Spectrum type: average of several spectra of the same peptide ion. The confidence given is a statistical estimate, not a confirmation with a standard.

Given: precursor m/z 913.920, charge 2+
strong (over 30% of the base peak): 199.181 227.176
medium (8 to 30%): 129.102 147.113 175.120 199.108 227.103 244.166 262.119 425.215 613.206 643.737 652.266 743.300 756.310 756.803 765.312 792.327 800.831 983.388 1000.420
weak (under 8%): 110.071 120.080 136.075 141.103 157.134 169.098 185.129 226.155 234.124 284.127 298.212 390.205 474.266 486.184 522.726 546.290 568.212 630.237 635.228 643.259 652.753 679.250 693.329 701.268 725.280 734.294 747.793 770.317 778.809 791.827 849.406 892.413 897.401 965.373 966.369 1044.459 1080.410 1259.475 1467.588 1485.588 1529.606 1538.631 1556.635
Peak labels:
147.113	y(1)+
244.166	y(2)+
546.290	y(5)+
652.266	y(12)++
1529.606	y(14)+
765.312	y(14)++
800.831	y(15)++
227.176	b(2)+
298.212	b(3)+
129.102	y(1)-H2O+
226.155	y(2)-H2O+
643.259	y(12)-H2O++
756.310	y(14)-H2O++
756.803	y(14)-NH3++
791.827	y(15)-H2O++
792.327	y(15)-NH3++
199.181	a(2)+
141.103	int(AP-CO)
157.134	int(IA-CO)
169.098	int(AP)
185.129	int(IA)
199.108	int(PE-CO)
227.103	int(PE)
284.127	int(PEG)
120.080	F immonium
Hits:
* IIAPEGSDNAFQTSNPK, carrying a potassium ion in place of a proton (+37.956 Da) at an undetermined site: 90%
Source protein: Glutamate synthase [NADPH] small chain (gltD, P09832)

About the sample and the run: The specimen is from Escherichia coli. The method of fragmentation was HCD.